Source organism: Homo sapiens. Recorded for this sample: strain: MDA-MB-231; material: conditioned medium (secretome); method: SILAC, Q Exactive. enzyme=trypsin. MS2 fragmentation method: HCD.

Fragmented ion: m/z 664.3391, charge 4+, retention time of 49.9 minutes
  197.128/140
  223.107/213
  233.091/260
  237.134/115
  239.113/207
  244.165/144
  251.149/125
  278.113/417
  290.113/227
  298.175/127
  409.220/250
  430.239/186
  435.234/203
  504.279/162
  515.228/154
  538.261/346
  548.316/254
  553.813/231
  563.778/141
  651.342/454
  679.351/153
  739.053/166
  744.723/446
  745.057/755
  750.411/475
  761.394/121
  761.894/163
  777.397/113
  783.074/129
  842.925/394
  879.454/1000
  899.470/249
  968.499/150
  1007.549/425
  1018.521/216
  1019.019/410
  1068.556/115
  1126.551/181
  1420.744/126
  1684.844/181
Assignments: [(409.220, "y3"), (538.261, "y4"), (651.342, "y5"), (750.411, "y6"), (879.454, "y7"), (1007.549, "y8"), (504.279, "y8(2+)"), (553.813, "y9(2+)"), (1420.744, "y12"), (761.394, "y13(2+)"), (1684.844, "y14"), (842.925, "y14(2+)"), (899.470, "y15(2+)"), (1018.521, "y17(2+)"), (679.351, "y17(3+)"), (744.723, "y19(3+)"), (290.113, "b3-18"), (197.128, "int(PV)"), (239.113, "int(TH)"), (251.149, "int(HI)"), (278.113, "int(YN)"), (298.175, "int(PVT)"), (435.234, "int(PVTH)"), (548.316, "int(PVTHI)"), (745.057, "y19(3+) 13C"), (761.894, "y13(2+) 13C"), (1019.019, "y17(2+) 13C")]
Best candidate: GSYNPVTHIYTAQDVKEVIEYAR via the M+1 peak, 0.90
Modifications: none; Formula: C119H181N31O38; Intensity explained: 80%; Backbone bonds with an ion: 13 of 22; Protein match: Beta-hexosaminidase subunit alpha (HEXA, P06865); Measured neutral mass: 2653.327 Da (M+1 peak); Order not shown by the fragments: G1-N4, P5-V6, T7-H8, A12-D14, Y21-R23